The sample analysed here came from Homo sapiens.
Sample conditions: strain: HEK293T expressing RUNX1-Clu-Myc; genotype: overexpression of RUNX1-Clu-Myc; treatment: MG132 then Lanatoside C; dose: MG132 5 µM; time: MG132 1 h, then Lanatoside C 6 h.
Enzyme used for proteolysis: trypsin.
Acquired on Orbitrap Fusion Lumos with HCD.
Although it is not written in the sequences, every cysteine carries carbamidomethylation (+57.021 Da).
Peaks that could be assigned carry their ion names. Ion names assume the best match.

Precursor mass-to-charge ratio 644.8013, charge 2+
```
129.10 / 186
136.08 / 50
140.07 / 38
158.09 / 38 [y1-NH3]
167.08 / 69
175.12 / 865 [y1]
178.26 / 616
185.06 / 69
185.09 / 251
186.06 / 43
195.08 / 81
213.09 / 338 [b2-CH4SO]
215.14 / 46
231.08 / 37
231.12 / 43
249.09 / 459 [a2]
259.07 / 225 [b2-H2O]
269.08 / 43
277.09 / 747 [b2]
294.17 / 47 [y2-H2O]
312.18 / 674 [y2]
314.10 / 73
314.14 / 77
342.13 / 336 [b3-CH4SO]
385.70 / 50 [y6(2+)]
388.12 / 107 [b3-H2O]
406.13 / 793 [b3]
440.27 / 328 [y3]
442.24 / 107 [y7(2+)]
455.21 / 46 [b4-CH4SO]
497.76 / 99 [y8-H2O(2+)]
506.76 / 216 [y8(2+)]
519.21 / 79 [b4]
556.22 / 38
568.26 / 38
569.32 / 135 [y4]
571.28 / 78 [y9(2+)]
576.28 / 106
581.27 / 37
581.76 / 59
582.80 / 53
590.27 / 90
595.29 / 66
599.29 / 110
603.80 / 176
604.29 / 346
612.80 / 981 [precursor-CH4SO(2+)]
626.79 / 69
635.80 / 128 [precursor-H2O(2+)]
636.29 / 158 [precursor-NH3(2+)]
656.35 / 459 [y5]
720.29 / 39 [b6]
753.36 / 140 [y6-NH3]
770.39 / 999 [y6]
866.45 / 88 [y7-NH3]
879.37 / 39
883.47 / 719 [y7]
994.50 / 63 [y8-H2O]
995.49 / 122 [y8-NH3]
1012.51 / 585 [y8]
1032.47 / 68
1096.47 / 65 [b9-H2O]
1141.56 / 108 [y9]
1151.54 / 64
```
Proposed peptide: M[Oxidation]EELNSEKHR
Conf.: 99%
Modifications: oxidation on M1
Chemical formula: C51H85N17O20S
Monoisotopic mass: 1287.5877 Da
Error: +0.2 ppm
Share of listed intensity explained: 77%
Cleavages seen: 9 of 9
Organism: Homo sapiens
Order taken from the database: none